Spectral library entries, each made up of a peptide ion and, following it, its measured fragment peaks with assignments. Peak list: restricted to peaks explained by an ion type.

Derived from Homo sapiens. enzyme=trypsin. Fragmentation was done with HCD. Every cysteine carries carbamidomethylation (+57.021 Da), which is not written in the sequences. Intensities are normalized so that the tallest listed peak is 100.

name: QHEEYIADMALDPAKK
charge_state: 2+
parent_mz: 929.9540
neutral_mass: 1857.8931
data:
- mz: 443.298
  intensity: 100
  label: "y4+"
- mz: 920.947
  intensity: 66
  label: "parent-H2O++"
- mz: 670.246
  intensity: 35
  label: "b5-NH3+"
- mz: 507.183
  intensity: 34
  label: "b4-NH3+"
- mz: 249.098
  intensity: 32
  label: "b2-NH3+"
- mz: 1059.551
  intensity: 31
  label: "y10+"
- mz: 1399.592
  intensity: 22
  label: "b12-NH3+"
- mz: 1172.641
  intensity: 21
  label: "y11+"
- mz: 1398.606
  intensity: 21
  label: "b12-H2O+"
- mz: 248.114
  intensity: 20
  label: "b2-H2O+"
- mz: 129.102
  intensity: 19
  label: "y1-H2O+"
- mz: 297.192
  intensity: 19
  label: "int(PAK)"
- mz: 873.485
  intensity: 18
  label: "y8+"
- mz: 378.140
  intensity: 16
  label: "b3-NH3+"
- mz: 969.392
  intensity: 15
  label: "b8-NH3+"
- mz: 988.512
  intensity: 14
  label: "y9+"
- mz: 1593.766
  intensity: 13
  label: "y14+"
- mz: 783.330
  intensity: 12
  label: "b6-NH3+"
- mz: 1335.698
  intensity: 12
  label: "y12+"
- mz: 275.208
  intensity: 11
  label: "y2+"
- mz: 558.323
  intensity: 11
  label: "y5+"
- mz: 266.124
  intensity: 11
  label: "b2+"
- mz: 395.166
  intensity: 10
  label: "b3+"
- mz: 968.409
  intensity: 9
  label: "b8-H2O+"
- mz: 669.261
  intensity: 9
  label: "b5-H2O+"
- mz: 506.197
  intensity: 9
  label: "b4-H2O+"
- mz: 1171.477
  intensity: 7
  label: "b10-NH3+"
- mz: 687.277
  intensity: 7
  label: "b5+"
- mz: 800.353
  intensity: 7
  label: "b6+"
- mz: 742.447
  intensity: 7
  label: "y7+"
- mz: 865.922
  intensity: 6
  label: "y15++"
- mz: 425.287
  intensity: 5
  label: "y4-H2O+"
- mz: 671.413
  intensity: 5
  label: "y6+"
Estimated probability: 99%

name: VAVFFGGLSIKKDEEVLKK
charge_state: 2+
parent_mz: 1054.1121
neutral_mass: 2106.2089
data:
- mz: 270.181
  intensity: 100
  label: "b3+"
- mz: 129.102
  intensity: 70
  label: "y1-H2O+"
- mz: 171.113
  intensity: 68
  label: "b2+"
- mz: 275.208
  intensity: 44
  label: "y2+"
- mz: 1543.902
  intensity: 40
  label: "y14+"
- mz: 1316.776
  intensity: 29
  label: "y11+"
- mz: 388.291
  intensity: 27
  label: "y3+"
- mz: 842.462
  intensity: 25
  label: "y7-H2O+"
- mz: 860.469
  intensity: 24
  label: "y7+"
- mz: 389.254
  intensity: 24
  label: "a4+"
- mz: 1116.662
  intensity: 24
  label: "y9+"
- mz: 242.186
  intensity: 24
  label: "a3+"
- mz: 1690.969
  intensity: 22
  label: "y15+"
- mz: 318.181
  intensity: 22
  label: "int(AVF)"
- mz: 465.249
  intensity: 21
  label: "int(AVFF)"
- mz: 417.250
  intensity: 19
  label: "b4+"
- mz: 745.444
  intensity: 18
  label: "y6+"
- mz: 247.144
  intensity: 17
  label: "int(VF)"
- mz: 257.197
  intensity: 17
  label: "y2-H2O+"
- mz: 919.525
  intensity: 17
  label: "y16++"
- mz: 394.212
  intensity: 15
  label: "int(VFF)"
- mz: 143.118
  intensity: 15
  label: "a2+"
- mz: 845.990
  intensity: 15
  label: "y15++"
- mz: 219.149
  intensity: 14
  label: "int(VF-CO)"
- mz: 487.360
  intensity: 14
  label: "y4+"
- mz: 988.570
  intensity: 13
  label: "y8+"
- mz: 1486.886
  intensity: 13
  label: "y13+"
Estimated probability: 99%